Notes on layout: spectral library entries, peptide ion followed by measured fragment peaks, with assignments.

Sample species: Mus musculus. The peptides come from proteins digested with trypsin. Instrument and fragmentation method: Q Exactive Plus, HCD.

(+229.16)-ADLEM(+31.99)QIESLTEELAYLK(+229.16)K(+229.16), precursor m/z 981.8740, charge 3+
101.071 7 Q immonium
102.055 6 E immonium
110.072 5
120.081 31
136.043 8
136.075 24 Y immonium
157.133 6
159.091 12
169.133 6
173.128 8 internal-SL-CO
175.118 11
175.156 7
185.092 5
188.159 8
197.128 9 internal-LT-H2O
201.122 9 internal-SL
213.087 6 internal-TE-H2O
215.139 6 internal-LT
227.102 5
230.169 100 tag ion
231.097 10 internal-TE
234.447 5
243.133 8 internal-LE
248.180 7
259.092 8 internal-EE
262.151 8
273.212 7 a1+
284.160 7 internal-SLT-H2O
292.096 8 internal-M(+31.99)Q
301.206 15 b1+
302.170 5 internal-SLT
312.155 6
314.171 10 internal-ELA
337.159 7
360.139 5 internal-TEE
376.274 55 y1+
411.199 18
415.192 31
416.232 40 b2+
431.244 5
436.715 7
437.175 7
445.719 5
458.272 6
475.228 6
494.762 5
495.252 11
505.342 18 y4++
521.290 5
529.317 13 b3+
531.769 14
540.861 14 y5++
577.408 5
596.292 5
597.402 12 y6++
605.338 6
633.294 8
640.307 5
658.358 43 b4+
661.923 6 y7++
662.425 9 y7++ M+1
687.343 5
690.491 7
732.361 5
733.532 26 y2+
737.865 6
776.968 5 y9++
777.469 6 y9++ M+1
791.362 7
821.386 20 b5+
838.418 5
846.612 19 y3+
889.442 6
890.432 19
921.453 7 a6+
949.446 40 b6+
960.549 14
976.203 12 precursor-NH3+++
989.504 6
990.498 7
998.587 5
1009.677 28 y4+
1062.527 19 b7+
1080.714 26 y5+
1191.576 18 b8+
1193.800 5 y6+
1194.796 6 y6+ M+1
1203.593 8
1260.593 9 b9-H2O+
1265.202 5
1278.603 10 b9+
1285.177 5
1349.720 12
1350.712 18
1358.224 5
1385.739 7
1393.729 6
1394.249 26
1452.885 8
1552.923 9 y9+
Confidence: 0.90

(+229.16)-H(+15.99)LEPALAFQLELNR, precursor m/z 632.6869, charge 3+
101.071 7 Q immonium
102.055 6 E immonium
110.071 7 H immonium
112.087 4 R-NH3 immonium
120.081 100 F immonium
132.080 4
136.075 6
141.102 5 internal-PA-CO
158.092 7 y1-NH3+
159.076 3
159.091 32
165.102 13
169.097 7 internal-PA
175.086 6
175.118 25 y1+
183.054 4
185.092 6
191.081 4
191.117 12 internal-AF-CO
196.144 3
197.128 8
212.102 5
213.086 7
214.154 3
215.138 6 internal-LE-CO
219.112 6 internal-AF
224.102 3
225.123 6 internal-LE-H2O
227.102 3 internal-EP
228.097 4
228.134 3 internal-LN
230.169 48 tag ion
231.097 5
243.133 7 internal-LE
247.196 6
248.180 4
255.108 8
259.107 4
272.134 10 y2-NH3+
276.133 17 internal-FQ
280.672 7
289.161 12 y2+
290.176 5
313.178 9 b3++
314.133 3
315.258 3
338.701 27
343.253 8
347.172 3 internal-AFQ
347.707 6
354.164 3
361.704 42 b4++
376.274 71
377.713 6 y6-H2O++
383.223 14 b1+
385.218 6 y3-NH3+
397.223 12 b5++
402.244 19 y3+
447.311 5
453.764 6 b6++
457.297 8
468.311 7 a2+
496.307 7 b2+
513.280 3 y4-H2O+
531.286 36 y4+
534.342 4
558.343 8
560.338 5
562.354 15
575.372 3
578.349 6
597.353 13 a3+
623.333 9
625.349 68 b3+
644.370 42 y5+
649.379 7
658.407 4
661.372 4
686.401 21
687.394 9
722.400 10 b4+
727.416 12
754.419 4 y6-H2O+
755.403 11 y6-NH3+
764.408 3
765.444 20 a5+
772.428 18 y6+
775.427 5 b5-H2O+
792.430 4
793.437 72 b5+
872.481 7
874.484 5
878.527 5 a6+
884.454 3
906.523 17 b6+
919.496 16 y7+
977.557 16 b7+
990.532 15 y8+
1103.615 4 y9+
1107.639 3
Confidence: 0.90

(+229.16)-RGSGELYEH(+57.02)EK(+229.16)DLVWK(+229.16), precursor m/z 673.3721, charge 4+
110.071 12 H immonium
136.075 22 Y immonium
156.122 7
158.129 6
158.135 10
159.091 8 W immonium
167.092 5
173.149 6
175.118 5
175.155 6
176.159 12
188.158 7
230.169 69 tag ion
273.166 4 y2-NH3++
315.257 4
331.216 5 y3++
343.252 8
344.247 9
344.699 7
358.696 26 b5++
376.273 43 y1+
386.270 7 b1+
398.710 4
401.241 6
405.226 5
415.238 7 b6++
430.284 4
431.287 7
482.771 4
496.769 5 b7++
523.974 6 y8+++
531.331 6
532.334 19
542.320 7
544.760 5
545.263 5
558.385 4
559.325 29
560.329 100
561.289 11 b8++
562.352 66 y2+
566.987 4 y9+++
572.320 6
591.989 7
601.309 6
601.657 4
615.670 6
616.003 10
621.341 4 y10+++
621.676 9 y10+++ M+1
623.895 6 y6++
630.341 4
633.659 6
633.989 23
639.663 85 b12+++
645.418 19
658.323 7 b9++
659.036 9 y11+++
661.419 19 y3+
663.119 4
663.368 5
664.871 5
665.362 4
668.025 10
668.869 11 precursor-H2O++++
669.118 41 precursor-NH3++++
669.369 42 precursor-NH3++++ M+1
671.686 5
677.359 15 b13+++
677.692 21 b13+++ M+1
688.919 4
695.710 4
696.044 5
699.359 10 b5-NH3+
701.048 16
704.704 4
708.851 5
710.381 14 b14+++
710.715 20 b14+++ M+1
716.385 19 b5+
723.351 5
746.362 5
774.502 26 y4+
785.454 7 y8++
821.775 5
829.467 8 b6+
839.114 7
839.447 15
844.786 5
845.119 40
849.980 7 y9++
871.918 7
880.428 10
889.524 6 y5+
931.502 6 y10++
950.981 4
958.991 8 b12++
964.536 4
1016.040 4
1121.571 6 b8+
Confidence: 0.90